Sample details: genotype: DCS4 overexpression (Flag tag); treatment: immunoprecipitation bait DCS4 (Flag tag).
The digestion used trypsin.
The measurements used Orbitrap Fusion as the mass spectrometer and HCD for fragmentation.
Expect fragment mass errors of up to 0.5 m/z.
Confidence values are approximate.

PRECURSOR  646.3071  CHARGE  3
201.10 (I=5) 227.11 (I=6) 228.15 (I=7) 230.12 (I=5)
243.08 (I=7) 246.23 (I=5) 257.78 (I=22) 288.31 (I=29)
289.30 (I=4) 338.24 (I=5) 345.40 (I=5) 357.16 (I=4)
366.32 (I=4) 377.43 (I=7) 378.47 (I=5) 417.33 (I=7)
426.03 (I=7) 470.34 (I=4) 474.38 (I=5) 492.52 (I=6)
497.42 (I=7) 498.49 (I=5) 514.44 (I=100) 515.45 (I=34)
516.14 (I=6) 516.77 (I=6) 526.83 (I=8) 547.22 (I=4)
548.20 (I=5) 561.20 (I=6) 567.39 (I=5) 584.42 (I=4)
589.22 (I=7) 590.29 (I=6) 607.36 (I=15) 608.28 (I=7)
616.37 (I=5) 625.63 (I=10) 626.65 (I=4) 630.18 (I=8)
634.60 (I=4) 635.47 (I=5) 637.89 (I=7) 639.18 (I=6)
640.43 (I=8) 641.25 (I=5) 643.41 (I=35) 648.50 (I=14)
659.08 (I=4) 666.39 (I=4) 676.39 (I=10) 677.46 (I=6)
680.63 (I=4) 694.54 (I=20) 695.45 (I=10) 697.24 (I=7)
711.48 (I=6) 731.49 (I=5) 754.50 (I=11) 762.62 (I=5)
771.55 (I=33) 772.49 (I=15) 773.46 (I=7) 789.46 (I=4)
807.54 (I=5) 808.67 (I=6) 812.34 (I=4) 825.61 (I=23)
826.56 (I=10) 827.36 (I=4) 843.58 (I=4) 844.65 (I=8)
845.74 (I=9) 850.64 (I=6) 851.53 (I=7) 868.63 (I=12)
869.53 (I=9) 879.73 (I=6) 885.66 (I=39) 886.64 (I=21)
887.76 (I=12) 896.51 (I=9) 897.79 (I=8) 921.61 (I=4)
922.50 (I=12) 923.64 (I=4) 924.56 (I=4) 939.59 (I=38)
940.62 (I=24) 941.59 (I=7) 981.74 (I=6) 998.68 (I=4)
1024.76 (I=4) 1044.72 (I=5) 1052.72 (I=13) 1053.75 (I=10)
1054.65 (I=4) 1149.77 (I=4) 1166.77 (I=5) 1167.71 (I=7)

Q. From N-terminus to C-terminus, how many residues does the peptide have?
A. The peptide has 16 residues.

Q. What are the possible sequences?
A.
- KTDFDSMNLNQEPEIR - 99%

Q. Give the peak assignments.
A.
257.78 → y4++
288.31 → y2+
345.40 → b3+
417.33 → y3+
492.52 → b4+
514.44 → y4+
515.45 → y4+ isotope
607.36 → b5+
608.28 → b5+ isotope
625.63 → y5-H2O+
626.65 → y5-H2O+ isotope
640.43 → precursor-H2O+++
643.41 → y5+
676.39 → b6-H2O+
694.54 → b6+
695.45 → b6+ isotope
754.50 → y6-NH3+
771.55 → y6+
772.49 → y6+ isotope
825.61 → b7+ or b14++
845.74 → y14-H2O++
868.63 → y7-NH3+
869.53 → y7-NH3+ isotope
885.66 → y7+
886.64 → y7+ isotope
922.50 → b8-NH3+
923.64 → b8-NH3+ isotope
939.59 → b8+
940.62 → b8+ isotope
998.68 → y8+
1052.72 → b9+
1053.75 → b9+ isotope
1166.77 → b10+